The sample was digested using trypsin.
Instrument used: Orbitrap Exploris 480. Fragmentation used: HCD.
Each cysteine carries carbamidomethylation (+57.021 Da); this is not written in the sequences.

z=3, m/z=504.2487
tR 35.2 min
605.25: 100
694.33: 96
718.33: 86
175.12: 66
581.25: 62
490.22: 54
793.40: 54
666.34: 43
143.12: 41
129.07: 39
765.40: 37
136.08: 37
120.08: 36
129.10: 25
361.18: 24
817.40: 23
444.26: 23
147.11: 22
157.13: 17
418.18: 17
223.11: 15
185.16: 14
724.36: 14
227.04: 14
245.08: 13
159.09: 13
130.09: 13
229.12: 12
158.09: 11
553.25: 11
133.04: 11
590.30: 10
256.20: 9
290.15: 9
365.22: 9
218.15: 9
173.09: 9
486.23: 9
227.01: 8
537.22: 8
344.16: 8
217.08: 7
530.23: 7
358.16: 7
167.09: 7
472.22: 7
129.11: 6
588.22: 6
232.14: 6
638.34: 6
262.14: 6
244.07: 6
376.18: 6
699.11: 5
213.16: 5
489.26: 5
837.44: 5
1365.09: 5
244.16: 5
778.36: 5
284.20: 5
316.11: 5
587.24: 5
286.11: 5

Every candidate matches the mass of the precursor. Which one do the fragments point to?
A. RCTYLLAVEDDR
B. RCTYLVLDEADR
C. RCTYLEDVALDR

Choice B (RCTYLVLDEADR).

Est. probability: 99%
Fragment assignments:
| m/z | ion |
|---|---|
| 605.25 | y5 |
| 694.33 | b5 |
| 718.33 | y6 |
| 175.12 | y1 |
| 581.25 | b4 |
| 490.22 | y4 |
| 793.40 | b6 |
| 666.34 | a5 |
| 765.40 | a6 |
| 136.08 | Imm-Y |
| 361.18 | y3 |
| 817.40 | y7 |
| 418.18 | b3 |
| 185.16 | int LV-CO |
| 245.08 | int DE |
| 229.12 | int LD |
| 158.09 | y1-NH3 |
| 553.25 | a4 |
| 133.04 | Imm-C(cam) |
| 290.15 | y2 |
| 344.16 | y3-NH3 |
| 217.08 | int DE-CO |
| 358.16 | int LDE |
| 472.22 | y4-H2O |
| 129.11 | a1 |
| 588.22 | y5-NH3 |
| 213.16 | int LV |
| 316.11 | int DEA |
| 587.24 | y5-H2O |